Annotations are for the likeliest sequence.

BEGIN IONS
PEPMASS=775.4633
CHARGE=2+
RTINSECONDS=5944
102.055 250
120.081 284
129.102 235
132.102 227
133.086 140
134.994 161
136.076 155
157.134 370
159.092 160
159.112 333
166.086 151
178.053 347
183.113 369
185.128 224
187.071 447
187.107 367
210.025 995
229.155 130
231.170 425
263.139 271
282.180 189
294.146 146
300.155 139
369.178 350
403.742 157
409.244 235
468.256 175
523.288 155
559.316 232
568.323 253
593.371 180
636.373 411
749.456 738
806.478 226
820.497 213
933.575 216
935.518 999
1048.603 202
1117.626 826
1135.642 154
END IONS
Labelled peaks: 102.06 (Imm-E), 132.10 (y1), 157.13 (a2), 185.13 (b2), 231.17 (y2), 282.18 (b3), 593.37 (b6), 820.50 (b8), 933.58 (b9)
Putative peptide: ALPPTINLLGELSVL - 99%
PTMs: none
Formula: C72H124N16O21
Monoisotopic mass: 1548.9127 Da
Precursor error: -0.4 ppm
Share of listed intensity explained: 19%
Bonds covered: 7 of 14
Residues the ladder does not order: A1-L2, P4-I6, N7-L8, G10-S13

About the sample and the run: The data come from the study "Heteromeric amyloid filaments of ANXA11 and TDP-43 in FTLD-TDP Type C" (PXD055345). Sample species: Homo sapiens. Sample conditions: material: prefrontal cortex, sarkosyl-insoluble filament extract; clinical group: FTLD-TDP type C; extract: sarkosyl-insoluble, chymotrypsin digest; fraction: 3. The digesting enzyme was chymotrypsin. Instrument: Q Exactive Plus; fragmentation: HCD.